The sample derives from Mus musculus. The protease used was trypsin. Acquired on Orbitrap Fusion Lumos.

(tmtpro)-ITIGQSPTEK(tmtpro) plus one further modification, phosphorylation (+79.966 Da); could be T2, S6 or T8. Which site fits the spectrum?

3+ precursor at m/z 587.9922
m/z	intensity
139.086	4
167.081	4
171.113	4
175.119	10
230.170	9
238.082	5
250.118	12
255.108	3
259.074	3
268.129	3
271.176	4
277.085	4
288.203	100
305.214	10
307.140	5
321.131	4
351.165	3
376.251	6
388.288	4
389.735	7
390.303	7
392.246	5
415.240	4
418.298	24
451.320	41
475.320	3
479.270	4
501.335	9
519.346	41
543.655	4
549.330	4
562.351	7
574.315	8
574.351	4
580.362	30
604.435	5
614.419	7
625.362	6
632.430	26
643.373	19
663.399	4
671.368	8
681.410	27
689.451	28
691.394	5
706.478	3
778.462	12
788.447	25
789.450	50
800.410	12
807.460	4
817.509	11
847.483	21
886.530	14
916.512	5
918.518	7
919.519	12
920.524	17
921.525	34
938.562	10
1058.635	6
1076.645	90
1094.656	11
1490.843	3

The modified residue is S6: (tmtpro)-ITIGQS(ph)PTEK(tmtpro). The ions y4²⁺ at 389.735, y3 at 681.410 and y4 at 778.462 fit S6 and not T8. Evidence: b2 at 519.346, b3 at 632.430 and b4 at 689.451. Fits S6. Does not fit T2.

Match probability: 0.99
Fragment ions: 305.214 intact tag, 389.735 y4²⁺, 390.303 a1, 418.298 b1, 451.320 y1, 501.335 b2-H2O, 519.346 b2, 562.351 y2-H2O, 580.362 y2, 604.435 a3, 614.419 b3-H2O, 632.430 b3, 663.399 y3-H2O, 681.410 y3, 689.451 b4, 778.462 y4, 817.509 b5, 847.483 y5-H3PO4, 886.530 b6-H3PO4